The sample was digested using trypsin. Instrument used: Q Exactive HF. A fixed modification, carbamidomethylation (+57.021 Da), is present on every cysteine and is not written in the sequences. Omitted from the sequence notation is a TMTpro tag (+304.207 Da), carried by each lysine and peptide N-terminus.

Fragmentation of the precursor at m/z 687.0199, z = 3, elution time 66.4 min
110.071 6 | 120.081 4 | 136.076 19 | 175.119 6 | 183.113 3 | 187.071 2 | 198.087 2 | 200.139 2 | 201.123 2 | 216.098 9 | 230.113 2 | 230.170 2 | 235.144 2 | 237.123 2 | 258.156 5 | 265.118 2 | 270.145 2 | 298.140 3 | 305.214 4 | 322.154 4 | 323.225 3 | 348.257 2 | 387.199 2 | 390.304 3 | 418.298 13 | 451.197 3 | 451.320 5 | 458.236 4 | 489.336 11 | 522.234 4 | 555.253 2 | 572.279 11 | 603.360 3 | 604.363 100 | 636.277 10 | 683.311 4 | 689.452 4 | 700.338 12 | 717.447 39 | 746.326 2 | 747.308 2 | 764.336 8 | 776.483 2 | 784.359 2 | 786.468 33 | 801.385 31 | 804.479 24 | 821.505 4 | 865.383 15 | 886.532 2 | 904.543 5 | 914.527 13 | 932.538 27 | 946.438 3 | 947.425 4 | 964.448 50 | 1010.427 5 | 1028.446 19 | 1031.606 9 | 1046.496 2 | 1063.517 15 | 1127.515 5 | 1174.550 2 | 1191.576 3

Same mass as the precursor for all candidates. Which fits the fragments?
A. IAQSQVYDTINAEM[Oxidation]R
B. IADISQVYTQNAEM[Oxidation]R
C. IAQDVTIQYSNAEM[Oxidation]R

B, that is, IADISQVYTQNAEM[Oxidation]R. Matches (b and y ions) = 7 for A, 16 for B and 9 for C.

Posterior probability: 99%
Fragment annotation: immonium Y 136.076, y1 175.119, internal IS-H2O 183.113, internal AD 187.071, internal SQ-H2O 198.087, internal IS 201.123, internal SQ 216.098, internal TQ 230.113, internal YT-CO 237.123, y2-CH4SO 258.156, internal YT 265.118, cleaved tag 305.214, y2 322.154, y3-CH4SO 387.199, a1 390.304, b1 418.298, y3 451.197, y4-CH4SO 458.236, b2 489.336, y4 522.234, y9-H2O++ 555.253, y5-CH4SO 572.279, b3 604.363, y5 636.277, a4 689.452, y6-CH4SO 700.338, b4 717.447, y6-H2O 746.326, y6-NH3 747.308, y6 764.336, a5 776.483, b5-H2O 786.468, y7-CH4SO 801.385, b5 804.479, y7 865.383, a6 904.543, b6-H2O 914.527, b6 932.538, y8-CH4SO 964.448, y8-H2O 1010.427, y8 1028.446, b7 1031.606, y9-CH4SO 1063.517, y9 1127.515, y10-CH4SO 1191.576